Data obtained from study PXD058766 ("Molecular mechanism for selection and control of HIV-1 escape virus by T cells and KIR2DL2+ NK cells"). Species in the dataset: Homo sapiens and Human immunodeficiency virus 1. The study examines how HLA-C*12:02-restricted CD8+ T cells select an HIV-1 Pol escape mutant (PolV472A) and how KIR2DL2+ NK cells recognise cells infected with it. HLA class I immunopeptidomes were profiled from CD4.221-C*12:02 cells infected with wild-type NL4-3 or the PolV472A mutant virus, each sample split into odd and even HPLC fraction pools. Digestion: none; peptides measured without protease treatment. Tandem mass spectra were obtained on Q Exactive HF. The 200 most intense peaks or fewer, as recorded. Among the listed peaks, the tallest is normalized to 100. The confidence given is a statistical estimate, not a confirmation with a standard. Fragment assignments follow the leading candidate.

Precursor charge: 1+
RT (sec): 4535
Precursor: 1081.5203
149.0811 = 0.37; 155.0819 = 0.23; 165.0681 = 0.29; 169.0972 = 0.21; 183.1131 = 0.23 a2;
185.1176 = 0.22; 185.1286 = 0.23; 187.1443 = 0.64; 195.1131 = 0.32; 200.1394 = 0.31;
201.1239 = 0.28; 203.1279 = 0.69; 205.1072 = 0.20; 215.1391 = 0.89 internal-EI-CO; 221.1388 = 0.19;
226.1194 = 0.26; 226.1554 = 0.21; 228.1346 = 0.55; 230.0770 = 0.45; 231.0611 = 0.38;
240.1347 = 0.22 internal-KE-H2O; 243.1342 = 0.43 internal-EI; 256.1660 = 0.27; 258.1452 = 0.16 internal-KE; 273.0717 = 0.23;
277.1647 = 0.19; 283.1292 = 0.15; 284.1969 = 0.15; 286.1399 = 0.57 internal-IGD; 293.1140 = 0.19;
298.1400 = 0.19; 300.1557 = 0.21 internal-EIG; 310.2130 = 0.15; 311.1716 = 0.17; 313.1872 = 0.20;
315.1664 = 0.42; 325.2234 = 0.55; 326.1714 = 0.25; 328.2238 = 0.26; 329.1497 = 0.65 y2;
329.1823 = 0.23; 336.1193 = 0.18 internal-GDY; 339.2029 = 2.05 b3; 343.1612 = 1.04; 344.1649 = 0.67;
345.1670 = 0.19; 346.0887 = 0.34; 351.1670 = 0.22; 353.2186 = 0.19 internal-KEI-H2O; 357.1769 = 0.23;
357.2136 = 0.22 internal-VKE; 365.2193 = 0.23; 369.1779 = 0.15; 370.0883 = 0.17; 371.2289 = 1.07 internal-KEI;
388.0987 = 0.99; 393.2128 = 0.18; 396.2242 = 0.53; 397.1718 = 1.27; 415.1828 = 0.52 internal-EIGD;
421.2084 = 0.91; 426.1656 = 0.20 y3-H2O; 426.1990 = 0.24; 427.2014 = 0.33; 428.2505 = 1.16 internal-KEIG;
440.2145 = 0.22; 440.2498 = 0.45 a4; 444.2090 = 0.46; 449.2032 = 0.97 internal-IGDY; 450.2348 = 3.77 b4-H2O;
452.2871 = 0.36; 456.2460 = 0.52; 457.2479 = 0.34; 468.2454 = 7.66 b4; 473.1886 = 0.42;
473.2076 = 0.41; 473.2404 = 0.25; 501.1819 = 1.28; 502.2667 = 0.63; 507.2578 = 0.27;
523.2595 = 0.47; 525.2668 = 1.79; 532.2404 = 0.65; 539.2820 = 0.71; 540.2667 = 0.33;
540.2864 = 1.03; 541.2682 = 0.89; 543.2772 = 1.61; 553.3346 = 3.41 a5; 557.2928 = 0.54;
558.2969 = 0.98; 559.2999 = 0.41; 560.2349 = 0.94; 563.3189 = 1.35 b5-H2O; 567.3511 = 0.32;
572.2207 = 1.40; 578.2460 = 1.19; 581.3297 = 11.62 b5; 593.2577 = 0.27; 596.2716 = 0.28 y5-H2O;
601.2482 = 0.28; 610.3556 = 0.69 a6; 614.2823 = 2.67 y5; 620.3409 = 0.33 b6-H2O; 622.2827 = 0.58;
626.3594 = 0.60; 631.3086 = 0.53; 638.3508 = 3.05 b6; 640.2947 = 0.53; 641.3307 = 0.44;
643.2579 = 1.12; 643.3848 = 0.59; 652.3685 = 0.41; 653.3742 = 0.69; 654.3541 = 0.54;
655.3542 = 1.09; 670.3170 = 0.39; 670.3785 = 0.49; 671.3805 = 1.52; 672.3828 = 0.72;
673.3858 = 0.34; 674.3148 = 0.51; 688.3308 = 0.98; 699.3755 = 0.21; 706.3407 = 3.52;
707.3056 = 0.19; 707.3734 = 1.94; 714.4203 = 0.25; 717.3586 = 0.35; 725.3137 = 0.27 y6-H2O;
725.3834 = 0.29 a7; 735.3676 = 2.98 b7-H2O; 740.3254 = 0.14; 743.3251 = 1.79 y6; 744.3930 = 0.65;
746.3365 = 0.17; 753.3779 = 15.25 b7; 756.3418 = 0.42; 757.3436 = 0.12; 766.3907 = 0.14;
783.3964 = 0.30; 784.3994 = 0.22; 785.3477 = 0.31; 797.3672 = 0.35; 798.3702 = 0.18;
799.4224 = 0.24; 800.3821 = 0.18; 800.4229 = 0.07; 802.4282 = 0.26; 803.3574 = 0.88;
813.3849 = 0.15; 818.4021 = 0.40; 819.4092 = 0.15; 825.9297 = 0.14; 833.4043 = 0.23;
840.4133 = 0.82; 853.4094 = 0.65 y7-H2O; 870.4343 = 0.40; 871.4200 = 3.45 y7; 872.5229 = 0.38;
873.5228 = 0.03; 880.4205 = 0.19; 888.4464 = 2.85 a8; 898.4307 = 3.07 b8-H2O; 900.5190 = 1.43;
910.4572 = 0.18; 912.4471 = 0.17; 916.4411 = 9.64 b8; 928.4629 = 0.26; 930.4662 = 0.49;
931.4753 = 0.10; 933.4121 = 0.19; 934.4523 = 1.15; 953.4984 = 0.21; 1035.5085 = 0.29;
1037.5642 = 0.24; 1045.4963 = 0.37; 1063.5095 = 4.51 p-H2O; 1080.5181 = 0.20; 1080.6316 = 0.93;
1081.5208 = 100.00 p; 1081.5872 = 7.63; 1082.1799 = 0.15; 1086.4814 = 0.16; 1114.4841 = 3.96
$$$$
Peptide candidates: {"[Gln->pyro-Glu]-QVKEIGDYF": 0.99}
Modifications: cyclisation to pyroglutamate on the N-terminus | Formula: C51H72N10O16 | Calculated mass: 1080.5128 Da | Explained intensity: 70% | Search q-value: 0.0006 | Organism: Homo sapiens | Order not fixed by the main ion series: Q1-V2